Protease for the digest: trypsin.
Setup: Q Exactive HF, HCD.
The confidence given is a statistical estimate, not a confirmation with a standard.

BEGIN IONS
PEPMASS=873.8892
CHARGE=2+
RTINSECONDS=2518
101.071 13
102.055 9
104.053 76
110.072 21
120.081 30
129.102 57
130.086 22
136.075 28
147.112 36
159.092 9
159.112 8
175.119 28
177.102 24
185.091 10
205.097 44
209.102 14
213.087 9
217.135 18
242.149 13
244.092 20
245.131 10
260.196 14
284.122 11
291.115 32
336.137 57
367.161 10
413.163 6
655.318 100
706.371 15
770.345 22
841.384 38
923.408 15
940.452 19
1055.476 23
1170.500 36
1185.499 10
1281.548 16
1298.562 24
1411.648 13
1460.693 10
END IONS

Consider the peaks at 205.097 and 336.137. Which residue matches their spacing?
Peak-to-peak difference 131.040; matches methionine (M), residue mass 131.040.

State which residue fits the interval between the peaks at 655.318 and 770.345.
The two peaks differ by 115.027; this matches aspartate (D), residue mass 115.027.

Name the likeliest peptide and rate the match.
GFMLQDDVADGPYYR (prob. 0.99)

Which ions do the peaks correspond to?
101.071,Q immonium
104.053,M immonium
120.081,F immonium
136.075,Y immonium
175.119,y1
177.102,a2
205.097,b2
217.135,internal-ML-CO
242.149,internal-LQ
244.092,internal-QD
245.131,internal-ML
336.137,b3
655.318,y5
770.345,y6
841.384,y7
940.452,y8
1055.476,y9
1170.500,y10
1298.562,y11
1411.648,y12

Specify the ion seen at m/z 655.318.
The ion y5 gives the peak at m/z 655.318; it corresponds to the last 5 residues (GPYYR), charge 1+.